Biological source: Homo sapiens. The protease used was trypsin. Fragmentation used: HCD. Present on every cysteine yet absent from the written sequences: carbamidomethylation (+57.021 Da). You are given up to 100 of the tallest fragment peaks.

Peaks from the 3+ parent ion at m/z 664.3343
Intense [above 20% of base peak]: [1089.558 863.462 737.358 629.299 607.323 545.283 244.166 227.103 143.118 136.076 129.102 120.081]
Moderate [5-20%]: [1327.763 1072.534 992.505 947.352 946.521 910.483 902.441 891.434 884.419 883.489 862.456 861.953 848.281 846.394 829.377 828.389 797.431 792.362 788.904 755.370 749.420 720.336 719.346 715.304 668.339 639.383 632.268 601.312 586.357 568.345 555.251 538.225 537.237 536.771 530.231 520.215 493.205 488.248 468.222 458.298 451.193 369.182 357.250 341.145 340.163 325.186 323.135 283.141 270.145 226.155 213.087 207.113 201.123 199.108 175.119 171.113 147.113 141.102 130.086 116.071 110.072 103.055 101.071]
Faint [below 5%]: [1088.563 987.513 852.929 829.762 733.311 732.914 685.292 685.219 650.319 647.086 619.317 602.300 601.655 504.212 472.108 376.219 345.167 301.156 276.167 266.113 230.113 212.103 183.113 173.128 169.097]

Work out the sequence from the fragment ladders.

The 3+ precursor at m/z 664.3343 corresponds to a neutral mass of 1989.981 Da.

The y series goes from the C-terminus, and its starting value is water plus a proton (19.018):
y1 147.113: +128.095 = K
y2 244.166: +97.053 = P
y3 357.250: +113.084 = L/I
y4 458.298: +101.048 = T
y5 586.357: +128.059 = Q
y6 749.420: +163.063 = Y
y7 863.462: +114.042 = N
y8 992.505: +129.043 = E
y9 1089.558: +97.053 = P
Intact peptide (MH+) less the final y ion: 901.43 = residues not identified by this step

For the b series, read from the N-terminus and start from a proton (1.007):
b? 283.141: +282.134 = residues not identified by this step
b? 340.163: +57.022 = G
b? 468.222: +128.059 = Q
b? 555.251: +87.029 = S
b? 668.339: +113.088 = L/I
b? 755.370: +87.031 = S
b? 902.441: +147.071 = F

So far the sequence reads <gap 282.134>GQSLSFPENYQTLPK, with masses in place of the unread parts. Leu and Ile weigh the same, so both are written L.

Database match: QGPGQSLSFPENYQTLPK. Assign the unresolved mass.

282.134 = QGP (calculated 282.133)
Whole peptide: calculated 1989.980 Da, measured 1989.981.

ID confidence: high, 99%
Peak annotations: 101.07 = a1, 120.08 = imm F, 129.10 = y1-18, 130.09 = y1-17, 136.08 = imm Y, 147.11 = y1, 173.13 = internal SL-28, 183.11 = internal SL-18, 199.11 = internal PE-28, 201.12 = internal SL, 212.10 = internal GPG, 226.16 = y2-18, 227.10 = internal PE, 230.11 = internal QT, 244.17 = y2, 266.11 = b3-17, 283.14 = b3, 323.14 = b4-17, 340.16 = b4, 341.15 = internal PEN, 357.25 = y3, 451.19 = b5-17, 458.30 = y4, 468.22 = b5, 488.25 = y8-17^2+, 504.21 = internal PENY, 536.77 = y9-17^2+, 537.24 = b6-18, 538.23 = b6-17, 545.28 = y9^2+, 555.25 = b6, 568.35 = y5-18, 586.36 = y5, 632.27 = internal PENYQ, 668.34 = b7, 733.31 = internal PENYQT, 737.36 = b8-18, 749.42 = y6, 755.37 = b8, 863.46 = y7, 884.42 = b9-18, 902.44 = b9, 992.51 = y8, 1072.53 = y9-17, 1089.56 = y9